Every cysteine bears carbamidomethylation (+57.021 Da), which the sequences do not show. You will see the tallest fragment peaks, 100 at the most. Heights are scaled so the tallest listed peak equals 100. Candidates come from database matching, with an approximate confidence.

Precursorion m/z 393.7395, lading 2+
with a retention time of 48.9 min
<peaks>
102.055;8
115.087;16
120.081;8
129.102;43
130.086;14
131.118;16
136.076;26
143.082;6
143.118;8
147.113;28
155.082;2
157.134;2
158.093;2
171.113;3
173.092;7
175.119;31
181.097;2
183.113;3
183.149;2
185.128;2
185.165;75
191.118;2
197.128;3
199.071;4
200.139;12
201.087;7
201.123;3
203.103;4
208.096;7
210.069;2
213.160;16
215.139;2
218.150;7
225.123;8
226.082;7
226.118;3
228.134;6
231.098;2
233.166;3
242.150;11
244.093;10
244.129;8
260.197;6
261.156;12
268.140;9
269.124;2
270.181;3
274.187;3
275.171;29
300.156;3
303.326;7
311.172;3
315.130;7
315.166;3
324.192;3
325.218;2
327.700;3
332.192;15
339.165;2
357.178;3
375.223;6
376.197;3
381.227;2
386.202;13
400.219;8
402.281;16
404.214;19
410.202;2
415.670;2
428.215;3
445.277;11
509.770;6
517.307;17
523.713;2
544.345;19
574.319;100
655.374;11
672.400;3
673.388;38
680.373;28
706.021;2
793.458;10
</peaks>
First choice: IVGIEGAK (prob. 99%)
Elemental formula: C35H63N9O11
Calculated monoisotopic mass: 785.4647 Da
Explained intensity: 50%
Bond coverage: 7 of 7
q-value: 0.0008
Fragment annotation:
147.113 y1
218.150 y2
275.171 y3
404.214 y4
574.319 y6
673.388 y7
213.160 b2
270.181 b3
129.102 y1-H2O
130.086 y1-NH3
200.139 y2-H2O
201.123 y2-NH3
386.202 y4-H2O
655.374 y7-H2O
185.165 a2
143.118 internal GI-CO
171.113 internal GI
300.156 internal GIE
357.178 internal GIEG
102.055 imm(E)

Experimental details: The sample derives from Nautilia sp. PV-1. Sample details: strain: PV-1; material: cells; genome: NZ_CP026530. The digest was prepared with trypsin. Measured on Q Exactive HF.